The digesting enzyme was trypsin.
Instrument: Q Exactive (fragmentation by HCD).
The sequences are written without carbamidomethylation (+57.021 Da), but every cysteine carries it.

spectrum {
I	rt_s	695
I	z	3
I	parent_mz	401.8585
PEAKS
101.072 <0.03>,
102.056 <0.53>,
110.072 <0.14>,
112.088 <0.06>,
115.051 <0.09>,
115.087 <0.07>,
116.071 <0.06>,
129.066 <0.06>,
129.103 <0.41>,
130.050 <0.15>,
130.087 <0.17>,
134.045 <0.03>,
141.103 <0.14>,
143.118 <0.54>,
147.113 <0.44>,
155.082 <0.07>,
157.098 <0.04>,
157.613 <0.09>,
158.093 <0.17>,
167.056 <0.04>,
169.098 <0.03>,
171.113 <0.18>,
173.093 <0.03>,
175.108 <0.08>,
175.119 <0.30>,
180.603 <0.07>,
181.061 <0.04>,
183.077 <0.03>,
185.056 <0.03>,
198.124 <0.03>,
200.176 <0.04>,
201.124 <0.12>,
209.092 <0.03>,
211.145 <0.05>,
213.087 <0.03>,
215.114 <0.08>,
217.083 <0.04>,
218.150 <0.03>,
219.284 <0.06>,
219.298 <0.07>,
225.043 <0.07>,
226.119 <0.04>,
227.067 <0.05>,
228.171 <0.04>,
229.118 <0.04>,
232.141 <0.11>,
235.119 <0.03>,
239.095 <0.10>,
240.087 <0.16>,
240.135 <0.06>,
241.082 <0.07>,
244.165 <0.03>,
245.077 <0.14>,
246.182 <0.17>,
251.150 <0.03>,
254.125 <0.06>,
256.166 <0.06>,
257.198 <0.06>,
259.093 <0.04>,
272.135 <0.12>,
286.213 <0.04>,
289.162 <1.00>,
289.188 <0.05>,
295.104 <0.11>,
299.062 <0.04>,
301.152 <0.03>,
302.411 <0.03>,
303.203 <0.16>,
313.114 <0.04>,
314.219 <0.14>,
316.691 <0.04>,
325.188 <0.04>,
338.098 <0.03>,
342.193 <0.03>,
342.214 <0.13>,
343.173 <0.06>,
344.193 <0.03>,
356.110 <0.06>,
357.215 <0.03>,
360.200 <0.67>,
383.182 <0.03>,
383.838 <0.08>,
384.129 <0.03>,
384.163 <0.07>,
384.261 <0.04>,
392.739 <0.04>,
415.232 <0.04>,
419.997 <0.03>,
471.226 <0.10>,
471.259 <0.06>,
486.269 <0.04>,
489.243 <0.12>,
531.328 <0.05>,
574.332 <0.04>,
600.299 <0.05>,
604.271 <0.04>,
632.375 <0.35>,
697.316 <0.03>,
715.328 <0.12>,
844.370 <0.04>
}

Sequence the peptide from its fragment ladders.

Precursor record: m/z 401.8585 | charge 3+ | neutral mass 1202.554 Da.

The y series is read from the C-terminus and starts from water plus a proton (19.018):
y1 175.119: +156.101 = R
y2 232.141: +57.022 = G
y3 289.162: +57.021 = G
y4 360.200: +71.038 = A
y5 489.243: +129.043 = E
y6 604.271: +115.028 = D
Spacing between the final y ion and MH+: 599.29 = an unassigned stretch

b series, read from the N-terminus, starting from a proton (1.007):
b 342.214: +341.207 = an unassigned stretch
b 471.259: +129.045 = E
b 600.299: +129.040 = E
b 715.328: +115.029 = D
b 844.370: +129.042 = E

Sequence with mass gaps: (341.207 Da)EEDEAGGR.

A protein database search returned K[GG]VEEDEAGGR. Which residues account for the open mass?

K[GG]V weighs 341.206, for the gap of 341.207.
The peptide's calculated mass is 1202.553 Da.

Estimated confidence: 99%
Ion assignments: immonium E at 102.056 | immonium R-NH3 at 112.088 | y1-NH3 at 158.093 | y1 at 175.119 | y4++ at 180.603 | y2-NH3 at 215.114 | y2 at 232.141 | y3-NH3 at 272.135 | y3 at 289.162 | a2 at 314.219 | b2-NH3 at 325.188 | b2 at 342.214 | y4-NH3 at 343.173 | y4 at 360.200 | b3 at 471.259 | y5 at 489.243 | b4 at 600.299 | y6 at 604.271 | b5-H2O at 697.316 | b5 at 715.328 | b6 at 844.370